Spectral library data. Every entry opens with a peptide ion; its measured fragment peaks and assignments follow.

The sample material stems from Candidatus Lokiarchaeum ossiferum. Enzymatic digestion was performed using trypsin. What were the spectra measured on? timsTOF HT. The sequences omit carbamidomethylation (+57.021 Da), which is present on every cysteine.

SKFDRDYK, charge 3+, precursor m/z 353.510
<peaks>
263.096  8
272.132  11
311.183  8
335.209  10 "a3"
338.719  25
359.172  8
370.129  12
390.178  17
391.193  10
404.193  11
413.691  10 "y6-NH3++"
414.222  7
419.205  12
420.201  7
422.203  31 "y6++"
422.211  32
436.227  9
440.178  11
442.714  11
453.211  9
454.205  9
462.233  9
462.246  18
466.725  13
477.247  17 "y7-H2O++"
478.252  19
486.251  10 "y7++"
501.160  9
522.231  10
522.238  9
534.189  12
534.229  100
534.379  9
550.267  11
552.234  7
558.238  7
568.241  10
571.233  8
576.268  13
581.297  9
581.307  30 "y4"
601.287  7
612.285  7
628.269  12
633.314  8
635.331  7
650.336  7
660.305  9
669.290  10
669.304  43
678.300  8
679.296  13 "y5-NH3"
680.313  7
696.318  8
696.335  51 "y5"
697.275  7
697.283  11
697.297  50
716.298  19
807.375  8
808.364  10
843.397  14 "y6"
844.399  14 "y6 isotope"
844.424  9
</peaks>
Confidence in the match: probable, 90%

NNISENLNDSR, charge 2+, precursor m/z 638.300
<peaks>
212.064  3 "b2-NH3"
229.092  12 "b2"
308.124  3
314.207  3
324.158  3
325.145  6 "b3-NH3"
342.169  4
342.177  7 "b3"
342.189  3
398.163  5
407.229  3
424.198  3 "y7++"
444.677  3
445.225  3
450.196  5
491.220  10 "y4"
501.201  4
524.758  3
525.291  5
526.711  3
546.721  3
553.319  3
556.228  4
564.251  3
566.264  4
577.261  3
586.775  4
604.295  3
604.308  7 "y5"
607.754  3
610.240  3
612.766  4
618.311  4
620.286  3
621.278  6
621.288  4
629.298  3 "precursor-H2O++"
629.772  7
629.789  12 "precursor-NH3++"
629.802  3 "precursor-H2O++ isotope"
630.283  7
634.314  3
635.583  5
640.085  4
655.675  4
718.342  20 "y6"
718.356  10
730.402  3
763.363  4
768.362  3 "b7-NH3"
771.045  3
794.738  3
808.406  3
847.392  19 "y7"
848.376  4
916.411  6 "y8-H2O"
934.424  100 "y8"
935.457  6
951.426  3
963.396  7
1029.482  3 "y9-H2O"
1047.499  21 "y9"
1047.521  4
1048.516  10
</peaks>
Confidence in the match: secure, 99%

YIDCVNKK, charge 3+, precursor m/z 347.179
<peaks>
216.612  14
234.053  9
244.163  52
249.119  11
249.133  11
251.612  11
260.132  24
261.624  18
273.987  10
277.147  10
312.145  11
315.196  11
315.204  11
315.824  15
324.677  12 "y5++"
338.196  11
339.213  12
357.123  8
372.219  41 "y3-NH3"
374.145  9 "internal-CVN"
382.202  11
382.696  13
383.191  15
389.252  17 "y3"
392.177  11 "b3"
397.200  12
408.030  8
408.697  14
413.225  8
426.227  14
426.236  32
427.223  12
444.270  10
445.695  15
450.121  10
457.218  9
471.293  8 "y4-NH3"
488.315  77 "y4"
490.737  12
499.281  8
503.228  10
512.290  14
520.258  8
527.269  8
527.282  23
554.285  31
554.306  8
555.264  22
572.305  20
589.248  11
631.311  9 "y5-NH3"
633.334  10
635.284  34
648.349  40 "y5"
683.325  8
687.296  9
688.286  12
719.334  9
728.338  9
746.357  16 "y6-NH3"
763.352  12
763.374  100 "y6"
764.368  18
785.384  9
</peaks>
Confidence in the match: probable, 90%